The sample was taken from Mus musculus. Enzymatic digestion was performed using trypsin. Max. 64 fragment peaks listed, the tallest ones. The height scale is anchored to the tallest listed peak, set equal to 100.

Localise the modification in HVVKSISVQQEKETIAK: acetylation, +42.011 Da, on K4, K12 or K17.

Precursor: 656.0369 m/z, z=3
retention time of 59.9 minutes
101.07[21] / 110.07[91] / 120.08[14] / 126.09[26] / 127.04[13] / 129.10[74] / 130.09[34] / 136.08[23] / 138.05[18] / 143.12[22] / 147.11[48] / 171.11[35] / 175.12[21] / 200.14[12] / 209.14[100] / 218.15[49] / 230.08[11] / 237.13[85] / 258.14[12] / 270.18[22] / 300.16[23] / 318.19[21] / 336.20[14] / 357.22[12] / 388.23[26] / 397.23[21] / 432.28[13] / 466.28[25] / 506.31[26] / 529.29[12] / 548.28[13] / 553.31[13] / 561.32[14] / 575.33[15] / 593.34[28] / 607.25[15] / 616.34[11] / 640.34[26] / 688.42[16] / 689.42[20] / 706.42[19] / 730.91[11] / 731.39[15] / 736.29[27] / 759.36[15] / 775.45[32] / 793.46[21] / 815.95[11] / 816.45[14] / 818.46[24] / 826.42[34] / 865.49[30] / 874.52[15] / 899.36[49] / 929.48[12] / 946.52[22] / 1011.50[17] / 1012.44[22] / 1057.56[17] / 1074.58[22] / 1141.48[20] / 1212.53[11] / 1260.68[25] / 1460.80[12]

Judged by b4+ at 506.31, b5+ at 593.34 and y11+ at 1260.68, the fit is to K4 and not to K12. Modification at K4 explains y1+ at 147.11, y2+ at 218.15 and b5+ at 593.34; modification at K17 does not. Site assignment: K4 (HVVK[Acetyl]SISVQQEKETIAK).

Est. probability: 90%
Fragment ions: 147.11 -> y1+, 218.15 -> y2+, 432.28 -> y4+, 561.32 -> y5+, 689.42 -> y6+, 818.46 -> y7+, 946.52 -> y8+, 1074.58 -> y9+, 1260.68 -> y11+, 1460.80 -> y13+, 730.91 -> y13++, 815.95 -> y14++, 865.49 -> y15++, 237.13 -> b2+, 336.20 -> b3+, 506.31 -> b4+, 593.34 -> b5+, 706.42 -> b6+, 793.46 -> b7+, 397.23 -> b7++, 129.10 -> y1-H2O+, 130.09 -> y1-NH3+, 200.14 -> y2-H2O+, 529.29 -> y9-NH3++, 318.19 -> b3-H2O+, 575.33 -> b5-H2O+, 688.42 -> b6-H2O+, 775.45 -> b7-H2O+, 388.23 -> b7-H2O++, 874.52 -> b8-H2O+, 209.14 -> a2+, 258.14 -> int(K[Acetyl]S), 270.18 -> int(VK[Acetyl]), 357.22 -> int(VK[Acetyl]S), 101.07 -> imm Q, 110.07 -> imm H, 126.09 -> imm K(ac)-NH3, 143.12 -> imm K(ac), 816.45 -> y14++ iso1